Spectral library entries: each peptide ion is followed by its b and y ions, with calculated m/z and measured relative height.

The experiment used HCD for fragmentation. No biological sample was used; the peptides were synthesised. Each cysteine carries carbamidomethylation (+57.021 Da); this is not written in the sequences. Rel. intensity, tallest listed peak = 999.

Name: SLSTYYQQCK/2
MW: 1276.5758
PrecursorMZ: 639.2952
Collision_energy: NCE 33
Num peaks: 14
147.11 181 y1+
201.12 999 b2+
288.16 148 b3+
307.14 405 y2+
363.67 20 y5++
435.20 307 y3+
445.20 96 y6++
495.72 18 y7++
539.24 11 y8++
563.26 353 y4+
726.32 948 y5+
889.39 659 y6+
990.43 345 y7+
1077.47 897 y8+

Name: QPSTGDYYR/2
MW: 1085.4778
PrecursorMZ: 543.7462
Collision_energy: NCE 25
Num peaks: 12
175.12 119 y1+
226.12 14 b2+
338.18 194 y2+
387.67 68 y6++
431.19 223 y7++
479.72 69 y8++
501.25 313 y3+
616.27 206 y4+
673.29 999 y5+
774.34 228 y6+
861.37 491 y7+
958.43 11 y8+

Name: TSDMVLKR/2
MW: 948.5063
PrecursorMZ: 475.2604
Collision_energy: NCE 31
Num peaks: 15
175.12 298 y1+
189.09 289 b2+
258.19 31 y4++
303.21 149 y2+
304.11 362 b3+
323.71 169 y5++
381.22 212 y6++
416.30 527 y3+
424.74 386 y7++
435.15 72 b4+
515.37 592 y4+
534.22 31 b5+
646.41 606 y5+
761.43 999 y6+
848.47 367 y7+

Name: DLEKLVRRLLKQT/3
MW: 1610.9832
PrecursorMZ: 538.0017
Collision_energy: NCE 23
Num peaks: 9
120.07 262 y1+
229.12 235 b2+
248.12 142 y2+
358.16 115 b3+
376.22 100 y3+
627.92 219 y10++
682.94 999 b11++
692.44 589 y11++
746.97 362 b12++

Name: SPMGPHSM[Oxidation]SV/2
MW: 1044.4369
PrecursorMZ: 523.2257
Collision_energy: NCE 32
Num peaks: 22
118.09 158 y1+
185.09 781 b2+
205.12 433 y2+
304.14 68 b6++
316.13 91 b3+
347.65 135 b7++
352.15 63 y3+
373.15 136 b4+
421.17 391 b8++
431.18 32 y8++
439.19 92 y4+
464.69 105 b9++
479.71 754 y9++
576.24 213 y5+
607.27 130 b6+
673.30 362 y6+
694.30 133 b7+
730.32 999 y7+
841.33 165 b8+
861.36 921 y8+
928.37 105 b9+
958.41 89 y9+

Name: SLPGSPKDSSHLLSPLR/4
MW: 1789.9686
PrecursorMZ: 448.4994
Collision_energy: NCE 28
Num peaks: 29
175.12 33 y1+
193.13 9 y3++
201.12 121 b2+
288.20 5 y2+
349.73 3 y6++
385.26 71 y3+
402.88 8 b12+++
418.26 35 y7++
435.22 4 b9++
450.59 26 y12+++
461.78 7 y8++
472.29 231 y4+
479.60 47 y13+++
498.61 31 y14+++
505.29 50 y9++
530.96 999 y15+++
562.81 45 y10++
568.65 3 y16+++
585.37 309 y5+
603.81 22 b12++
626.85 19 y11++
667.38 3 b7+
675.38 147 y12++
698.46 140 y6+
718.90 46 y13++
747.41 94 y14++
835.51 11 y7+
1009.58 11 y9+
1124.61 11 y10+

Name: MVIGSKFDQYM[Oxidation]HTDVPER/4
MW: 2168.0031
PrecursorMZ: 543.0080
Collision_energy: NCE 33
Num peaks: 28
175.12 349 y1+
231.12 714 b2+
304.16 23 y2+
401.21 554 y3+
401.22 554 b4+
427.21 260 y7++
500.28 691 y4+
500.73 67 y8++
561.26 125 y13+++
582.26 229 y9++
590.27 96 y14+++
590.27 96 b15+++
609.28 664 y15+++
615.31 478 y5+
646.29 144 y10++
646.97 999 y16+++
679.99 173 y17+++
703.80 191 y11++
716.36 575 y6+
777.34 420 y12++
841.39 98 y13++
853.42 438 y7+
884.90 78 y14++
884.91 78 b15++
913.41 289 y15++
969.95 22 y16++
1000.45 66 y8+
1163.52 34 y9+